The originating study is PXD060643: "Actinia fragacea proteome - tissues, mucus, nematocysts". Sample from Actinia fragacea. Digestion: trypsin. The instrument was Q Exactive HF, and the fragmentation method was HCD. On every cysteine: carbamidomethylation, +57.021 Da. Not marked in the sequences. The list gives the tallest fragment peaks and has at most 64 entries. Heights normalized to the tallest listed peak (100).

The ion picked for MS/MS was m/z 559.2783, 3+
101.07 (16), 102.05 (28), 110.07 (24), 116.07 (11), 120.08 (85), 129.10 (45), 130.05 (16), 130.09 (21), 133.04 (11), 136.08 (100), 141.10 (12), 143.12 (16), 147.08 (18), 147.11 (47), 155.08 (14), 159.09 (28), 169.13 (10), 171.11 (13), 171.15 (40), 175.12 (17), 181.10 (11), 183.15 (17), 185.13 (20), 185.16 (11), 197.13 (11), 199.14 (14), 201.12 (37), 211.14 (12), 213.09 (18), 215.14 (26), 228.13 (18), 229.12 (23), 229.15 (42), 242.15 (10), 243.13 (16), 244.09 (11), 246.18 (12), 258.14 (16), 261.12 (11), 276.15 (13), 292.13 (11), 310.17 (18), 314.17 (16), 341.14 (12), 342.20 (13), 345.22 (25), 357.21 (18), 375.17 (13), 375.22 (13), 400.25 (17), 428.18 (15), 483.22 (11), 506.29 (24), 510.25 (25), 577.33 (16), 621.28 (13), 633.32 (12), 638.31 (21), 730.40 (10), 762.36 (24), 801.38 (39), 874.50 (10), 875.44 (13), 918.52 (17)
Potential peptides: {"KDIFEEIYQAEYK": "very high"}
Modified residues: none
Elemental formula: C78H114N16O25
Precursor mass error: -0.6 ppm
Explained intensity: 41%
Bonds covered: 8 of 12
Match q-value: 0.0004
Neutral mass: 1674.813 Da
Termini: one end was not made by the enzyme
Order not shown by the fragments: K1-I3, F4-E5, A10-E11
Assigned peaks: Q immonium at 101.07, E immonium at 102.05, F immonium at 120.08, y1-H2O at 129.10, y1-NH3 at 130.09, Y immonium at 136.08, y2-NH3(2+) at 147.08, y1 at 147.11, y2 at 310.17, b3 at 357.21, y4 at 510.25, y5-NH3 at 621.28, b5 at 633.32, y5 at 638.31, b6 at 762.36, y6 at 801.38, b7 at 875.44